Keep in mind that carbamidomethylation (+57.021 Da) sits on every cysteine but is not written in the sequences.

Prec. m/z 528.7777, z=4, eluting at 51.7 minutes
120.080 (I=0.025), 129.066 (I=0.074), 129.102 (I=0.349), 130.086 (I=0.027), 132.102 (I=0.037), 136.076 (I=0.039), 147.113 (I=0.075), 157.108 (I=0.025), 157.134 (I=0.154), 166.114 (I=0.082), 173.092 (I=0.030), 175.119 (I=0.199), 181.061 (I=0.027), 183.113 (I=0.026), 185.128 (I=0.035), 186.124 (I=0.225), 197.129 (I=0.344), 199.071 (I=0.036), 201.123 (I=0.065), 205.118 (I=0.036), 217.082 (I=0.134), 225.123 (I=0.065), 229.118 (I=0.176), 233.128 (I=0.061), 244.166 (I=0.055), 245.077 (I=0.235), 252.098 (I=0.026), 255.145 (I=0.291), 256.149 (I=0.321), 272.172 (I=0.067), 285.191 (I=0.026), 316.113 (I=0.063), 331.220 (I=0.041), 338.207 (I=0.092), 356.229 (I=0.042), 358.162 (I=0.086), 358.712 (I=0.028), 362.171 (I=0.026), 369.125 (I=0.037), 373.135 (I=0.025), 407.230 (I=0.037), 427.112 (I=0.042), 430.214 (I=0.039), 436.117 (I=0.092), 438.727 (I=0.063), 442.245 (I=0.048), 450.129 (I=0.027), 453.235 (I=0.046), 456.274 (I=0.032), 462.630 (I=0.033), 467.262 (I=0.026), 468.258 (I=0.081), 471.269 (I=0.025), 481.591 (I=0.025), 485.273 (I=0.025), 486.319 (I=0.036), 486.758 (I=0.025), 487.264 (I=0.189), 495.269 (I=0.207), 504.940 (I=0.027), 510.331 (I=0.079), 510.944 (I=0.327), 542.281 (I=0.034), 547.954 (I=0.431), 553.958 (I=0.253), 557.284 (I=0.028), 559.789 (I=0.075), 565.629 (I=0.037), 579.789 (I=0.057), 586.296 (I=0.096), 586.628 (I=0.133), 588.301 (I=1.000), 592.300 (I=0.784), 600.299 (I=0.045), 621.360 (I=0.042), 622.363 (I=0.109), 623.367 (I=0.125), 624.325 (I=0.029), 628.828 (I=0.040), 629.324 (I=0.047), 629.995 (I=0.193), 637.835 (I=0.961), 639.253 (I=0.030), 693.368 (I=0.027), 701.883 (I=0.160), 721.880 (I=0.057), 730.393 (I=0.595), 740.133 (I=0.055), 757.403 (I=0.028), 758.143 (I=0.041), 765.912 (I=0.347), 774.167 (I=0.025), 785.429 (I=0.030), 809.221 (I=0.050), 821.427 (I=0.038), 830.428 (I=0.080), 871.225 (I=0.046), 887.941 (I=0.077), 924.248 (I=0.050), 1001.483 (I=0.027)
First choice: [Gln->pyro-Glu]-QILDEAGKVGELCAGKERR, 99%
Modified residues: cyclisation to pyroglutamate on the N-terminus
Formula: C88H150N28O30S
Calculated mass: 2111.0793 Da
Mass error: +1.1 ppm
Bond coverage: 14 of 18
From protein: Vinculin (VCL, P18206)
Residues: 301-319
Organism: Homo sapiens
Residues whose order the peaks leave open: Q1-I2, A14-E17
Annotation: 588.301: y10 2+, 637.835: y11 2+, 592.300: y16 3+, 730.393: y13 2+, 765.912: y14 2+, 197.129: a2, 510.944: y14 3+, 553.958: y15 3+, 245.077: int. DE, 186.124: int. GK, 495.269: y8 2+, 175.119: y1, 629.995: y17 3+, 487.264: y13 3+, 229.118: int. LD, 701.883: y12 2+, 217.082: int. DE-CO, 338.207: b3, 358.162: int. LDE, 166.114: y2 2+, 468.258: y12 3+, 830.428: y15 2+, 887.941: y16 2+, 559.789: y9 2+, 129.066: int. AG, 201.123: int. LD-CO, 225.123: b2, 316.113: int. DEA, 438.727: y7 2+, 579.789: y10-NH3 2+, 721.880: y13-NH3 2+, 629.324: y11-NH3 2+, 453.235: b4, 356.229: int. AGKV, 331.220: y2, 628.828: y11-H2O 2+, 430.214: y7-NH3 2+, 821.427: y15-H2O 2+, 358.712: y6 2+, 757.403: y14-NH3 2+, 693.368: y12-NH3 2+, 285.191: int. GKV, 157.108: y1-H2O, 373.135: int. DEAG, 486.758: y8-NH3 2+, 471.269: int. GKER

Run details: Organism: Homo sapiens. Sample conditions: clinical group: histologically normal; time: fetal; material: gut; extract: basic reversed-phase peptide fractionation; method: basic reversed-phase fractionation, LTQ Orbitrap Elite; fraction: 04. The digest was prepared with trypsin. The data were collected using HCD fragmentation.